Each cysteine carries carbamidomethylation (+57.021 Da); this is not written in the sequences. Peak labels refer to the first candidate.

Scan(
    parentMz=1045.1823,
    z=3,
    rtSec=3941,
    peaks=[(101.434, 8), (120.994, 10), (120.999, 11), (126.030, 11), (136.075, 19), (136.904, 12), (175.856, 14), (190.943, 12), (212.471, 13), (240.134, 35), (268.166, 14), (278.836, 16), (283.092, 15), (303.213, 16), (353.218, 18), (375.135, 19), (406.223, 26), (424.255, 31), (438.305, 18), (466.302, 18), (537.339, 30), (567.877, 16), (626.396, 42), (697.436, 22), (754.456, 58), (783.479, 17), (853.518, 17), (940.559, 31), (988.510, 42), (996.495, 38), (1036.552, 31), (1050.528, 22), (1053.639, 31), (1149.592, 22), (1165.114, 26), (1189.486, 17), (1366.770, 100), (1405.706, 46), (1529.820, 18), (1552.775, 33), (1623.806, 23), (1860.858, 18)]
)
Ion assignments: y6 at 626.396, y7 at 697.436, y8 at 754.456, y9 at 853.518, y10 at 940.559, y11 at 1053.639, y14 at 1366.770, y15 at 1529.820, y22^2 at 1165.114, b3 at 375.135, imm. Y at 136.075
Sequence: MDQFEGPPPNYINTYPTDLSVGAGPAILR (90%)
Calculated monoisotopic mass: 3132.5226 Da
Error: +0.8 ppm
Backbone bonds with an ion: 10 of 28
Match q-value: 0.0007
Taxon: Homo sapiens
Neutral mass: 3132.525 Da

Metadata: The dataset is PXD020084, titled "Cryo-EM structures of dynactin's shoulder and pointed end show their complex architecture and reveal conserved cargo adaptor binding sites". The sample analysed here came from Homo sapiens. Experimental condition: run type: fraction series; material: purified dynactin complex from brain; treatment: BS3 crosslinking; dose: 1.5 mM BS3; time: 2 hours crosslinking at 4 °C; extract: peptide size exclusion crosslink enrichment; fraction: SEC fraction 9. The digesting enzyme was trypsin. The mass spectrometer was Orbitrap Fusion Lumos.